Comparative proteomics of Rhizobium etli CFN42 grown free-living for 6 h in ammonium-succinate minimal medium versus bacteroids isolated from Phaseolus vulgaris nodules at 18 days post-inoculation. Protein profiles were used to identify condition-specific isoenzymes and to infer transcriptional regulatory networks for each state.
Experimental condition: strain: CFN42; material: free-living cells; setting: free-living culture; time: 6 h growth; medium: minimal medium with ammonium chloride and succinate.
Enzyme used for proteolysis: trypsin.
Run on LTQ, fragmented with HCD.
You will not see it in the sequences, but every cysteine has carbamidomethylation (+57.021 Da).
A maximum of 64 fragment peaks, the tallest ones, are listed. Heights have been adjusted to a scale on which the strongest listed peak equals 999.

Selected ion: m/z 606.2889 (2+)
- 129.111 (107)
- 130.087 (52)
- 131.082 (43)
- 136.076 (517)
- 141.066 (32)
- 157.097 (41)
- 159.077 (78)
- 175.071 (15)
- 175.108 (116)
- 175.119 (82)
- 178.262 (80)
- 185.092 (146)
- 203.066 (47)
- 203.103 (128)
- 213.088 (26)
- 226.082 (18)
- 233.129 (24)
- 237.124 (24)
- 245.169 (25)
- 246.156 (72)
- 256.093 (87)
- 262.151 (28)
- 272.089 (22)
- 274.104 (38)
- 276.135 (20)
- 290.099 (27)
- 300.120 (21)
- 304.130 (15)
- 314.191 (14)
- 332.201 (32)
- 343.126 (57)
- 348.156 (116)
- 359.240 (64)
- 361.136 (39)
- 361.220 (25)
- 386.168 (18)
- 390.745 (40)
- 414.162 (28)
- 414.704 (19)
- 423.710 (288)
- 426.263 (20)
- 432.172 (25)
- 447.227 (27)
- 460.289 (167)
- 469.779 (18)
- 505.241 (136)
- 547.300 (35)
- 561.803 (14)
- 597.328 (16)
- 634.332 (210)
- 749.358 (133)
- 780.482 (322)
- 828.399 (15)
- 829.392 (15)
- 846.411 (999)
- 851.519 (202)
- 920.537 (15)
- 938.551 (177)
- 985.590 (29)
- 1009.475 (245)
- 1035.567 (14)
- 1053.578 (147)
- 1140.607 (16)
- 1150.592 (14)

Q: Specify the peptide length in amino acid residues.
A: The peptide has 10 residues.

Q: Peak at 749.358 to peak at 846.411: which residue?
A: The residue matching the gap of 97.053 is proline (P), residue mass 97.053.

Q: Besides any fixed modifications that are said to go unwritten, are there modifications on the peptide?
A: No, there is none to report.

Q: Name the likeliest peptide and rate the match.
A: TTYPDSWVSR (confident)

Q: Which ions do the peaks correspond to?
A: y7 at 846.411, Y immonium at 136.076, y7++ at 423.710, y8 at 1009.475, y5 at 634.332, b2-H2O at 185.092, y8++ at 505.241, y6 at 749.358, b2 at 203.103, a2 at 175.108, b3-H2O at 348.156, y1 at 175.119, DS internal at 203.066, y4 at 547.300, y2 at 262.151, PD internal at 213.088, y3 at 361.220, PDS internal at 300.120, y7-H2O++ at 414.704, DS-CO internal at 175.071, y7-NH3 at 829.392, y7-H2O at 828.399